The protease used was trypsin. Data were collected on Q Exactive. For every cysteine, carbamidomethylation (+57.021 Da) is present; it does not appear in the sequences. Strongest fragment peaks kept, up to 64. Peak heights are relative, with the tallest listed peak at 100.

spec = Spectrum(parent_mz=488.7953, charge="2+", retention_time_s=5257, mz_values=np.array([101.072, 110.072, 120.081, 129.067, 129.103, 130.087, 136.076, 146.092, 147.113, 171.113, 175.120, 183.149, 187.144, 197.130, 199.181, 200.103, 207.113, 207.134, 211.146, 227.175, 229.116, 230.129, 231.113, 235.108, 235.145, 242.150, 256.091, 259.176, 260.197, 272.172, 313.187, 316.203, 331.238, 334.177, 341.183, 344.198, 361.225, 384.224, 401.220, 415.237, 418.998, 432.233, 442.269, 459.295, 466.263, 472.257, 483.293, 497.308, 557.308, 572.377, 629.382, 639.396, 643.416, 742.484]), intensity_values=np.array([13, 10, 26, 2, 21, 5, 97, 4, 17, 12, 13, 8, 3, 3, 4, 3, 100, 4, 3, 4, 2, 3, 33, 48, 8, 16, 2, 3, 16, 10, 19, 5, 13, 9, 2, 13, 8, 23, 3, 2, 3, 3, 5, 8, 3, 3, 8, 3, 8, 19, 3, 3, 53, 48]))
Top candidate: AYVALQALK
Reliability: very high, 99%
Formula: C46H77N11O12
Bond coverage: 7 of 8
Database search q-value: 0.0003
Order taken from the database: A1-Y2
Fragment ions:
  101.072 Imm-Q
  129.103 y1-H2O
  130.087 y1-NH3
  136.076 Imm-Y
  147.113 y1
  171.113 internal-VA
  200.103 internal-QA
  207.113 a2
  235.108 b2
  242.150 internal-LQ
  260.197 y2
  313.187 internal-ALQ
  331.238 y3
  334.177 b3
  384.224 internal-ALQA
  442.269 y4-NH3
  459.295 y4
  572.377 y5
  643.416 y6
  742.484 y7